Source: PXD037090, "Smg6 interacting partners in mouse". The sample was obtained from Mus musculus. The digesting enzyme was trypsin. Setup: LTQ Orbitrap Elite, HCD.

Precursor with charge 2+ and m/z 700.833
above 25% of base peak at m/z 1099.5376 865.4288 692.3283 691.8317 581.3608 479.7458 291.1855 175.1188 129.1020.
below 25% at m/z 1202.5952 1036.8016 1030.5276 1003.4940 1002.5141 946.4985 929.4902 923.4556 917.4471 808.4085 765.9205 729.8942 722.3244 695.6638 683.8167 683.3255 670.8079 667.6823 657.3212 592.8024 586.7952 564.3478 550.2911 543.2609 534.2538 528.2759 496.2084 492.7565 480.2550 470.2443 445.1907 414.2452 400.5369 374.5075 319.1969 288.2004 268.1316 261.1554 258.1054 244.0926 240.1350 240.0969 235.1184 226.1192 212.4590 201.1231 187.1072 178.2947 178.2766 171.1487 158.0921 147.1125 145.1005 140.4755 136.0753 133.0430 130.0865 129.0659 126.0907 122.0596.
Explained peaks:
175.12,y1 +R
288.20,y2 +L
581.36,y4 +HR
543.26,y8(2+)
187.11,b2 +VS
445.19,b4 +EE
158.09,y1-17
808.41,y6-17
534.25,y8-18(2+)
691.83,prec-18(2+)
692.33,prec-18(2+) iso1
Peptide: VSEEMEDHRLR, probability 99%
Modifications: none
Chemical formula: C56H93N19O21S
Matched intensity: 28%
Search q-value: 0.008
Protein's organism: Mus musculus
Stretches of unproven order: V1-S2, M5-D7, H8-R9